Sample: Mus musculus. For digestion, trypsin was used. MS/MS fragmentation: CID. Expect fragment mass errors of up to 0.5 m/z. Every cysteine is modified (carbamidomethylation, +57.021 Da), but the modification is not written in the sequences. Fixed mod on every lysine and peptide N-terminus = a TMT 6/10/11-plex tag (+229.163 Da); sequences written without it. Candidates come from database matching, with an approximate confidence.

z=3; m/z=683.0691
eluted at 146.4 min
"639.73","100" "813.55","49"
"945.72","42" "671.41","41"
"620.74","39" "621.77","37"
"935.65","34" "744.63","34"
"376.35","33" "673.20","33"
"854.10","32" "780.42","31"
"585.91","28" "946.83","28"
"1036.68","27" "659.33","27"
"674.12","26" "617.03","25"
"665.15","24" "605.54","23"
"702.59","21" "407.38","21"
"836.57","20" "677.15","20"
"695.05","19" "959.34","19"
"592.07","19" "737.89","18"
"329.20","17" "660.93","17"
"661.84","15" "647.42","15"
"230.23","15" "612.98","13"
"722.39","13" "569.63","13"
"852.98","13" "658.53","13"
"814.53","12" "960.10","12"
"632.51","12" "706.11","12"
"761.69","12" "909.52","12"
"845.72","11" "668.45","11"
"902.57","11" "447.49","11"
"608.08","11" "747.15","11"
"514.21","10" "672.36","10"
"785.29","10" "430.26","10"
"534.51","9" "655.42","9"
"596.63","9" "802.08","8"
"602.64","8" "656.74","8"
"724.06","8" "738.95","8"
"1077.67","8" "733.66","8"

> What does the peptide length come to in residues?
Length: 15 residues.

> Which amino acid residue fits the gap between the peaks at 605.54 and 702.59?
The match is proline (P): gap 97.05, residue mass 97.05.

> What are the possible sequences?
{"IVYPLSGAASLNQQK": "almost certain, 98%"}

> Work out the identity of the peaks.
376.35 = y1 | 605.54 = b3 | 617.03 = y10^2 | 632.51 = y3 | 702.59 = b4 | 722.39 = y12^2 | 836.57 = b14^2 | 852.98 = y14^2 | 902.57 = b6